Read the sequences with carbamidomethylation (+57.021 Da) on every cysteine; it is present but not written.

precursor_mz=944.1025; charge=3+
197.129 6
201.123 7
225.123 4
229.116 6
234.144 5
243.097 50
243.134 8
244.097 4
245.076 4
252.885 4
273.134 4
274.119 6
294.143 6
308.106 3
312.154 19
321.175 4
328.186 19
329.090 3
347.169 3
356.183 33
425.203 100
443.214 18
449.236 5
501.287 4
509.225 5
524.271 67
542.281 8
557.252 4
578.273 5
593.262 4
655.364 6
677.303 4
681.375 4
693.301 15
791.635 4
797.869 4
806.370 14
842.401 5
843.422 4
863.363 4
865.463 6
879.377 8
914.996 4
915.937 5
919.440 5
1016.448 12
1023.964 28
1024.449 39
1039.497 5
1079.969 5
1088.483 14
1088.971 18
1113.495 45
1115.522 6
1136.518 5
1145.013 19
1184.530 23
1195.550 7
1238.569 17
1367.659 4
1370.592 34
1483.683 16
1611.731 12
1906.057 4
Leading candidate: [+42.0106]-AEISVLEGCFAQLGEAPHWDEQSSK
Assignment confidence: high
Lower-ranked matches: nothing close
Modified residues: acetylation on the N-terminus | Monoisotopic mass: 2829.2916 Da | Backbone bonds with an ion: 18 of 24 | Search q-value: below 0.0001 | Taxon: Nematostella vectensis | Precursor neutral mass: 2829.286 Da | Order taken from the database: A1-E2, G8-A11, G14-E15, S24-K25
Identified fragments: 234.14 -> y(2) | 321.18 -> y(3) | 449.24 -> y(4) | 225.12 -> y(4)++ | 578.27 -> y(5) | 693.30 -> y(6) | 879.38 -> y(7) | 1016.45 -> y(8) | 1113.50 -> y(9) | 557.25 -> y(9)++ | 1184.53 -> y(10) | 1370.59 -> y(12) | 1483.68 -> y(13) | 1611.73 -> y(14) | 806.37 -> y(14)++ | 1023.96 -> y(18)++ | 1088.48 -> y(19)++ | 1145.01 -> y(20)++ | 243.10 -> b(2) | 356.18 -> b(3) | 443.21 -> b(4) | 542.28 -> b(5) | 655.36 -> b(6) | 797.87 -> y(14)-NH3++ | 1079.97 -> y(19)-NH3++ | 1136.52 -> y(20)-NH3++ | 425.20 -> b(4)-H2O | 524.27 -> b(5)-H2O | 328.19 -> a(3) | 201.12 -> internal IS | 243.13 -> internal EI | 245.08 -> internal DE | 308.11 -> internal CF | 347.17 -> internal FAQ

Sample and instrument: The origin of the sample is Nematostella vectensis. Proteins were subjected to digestion with trypsin. Setup: Q Exactive, HCD.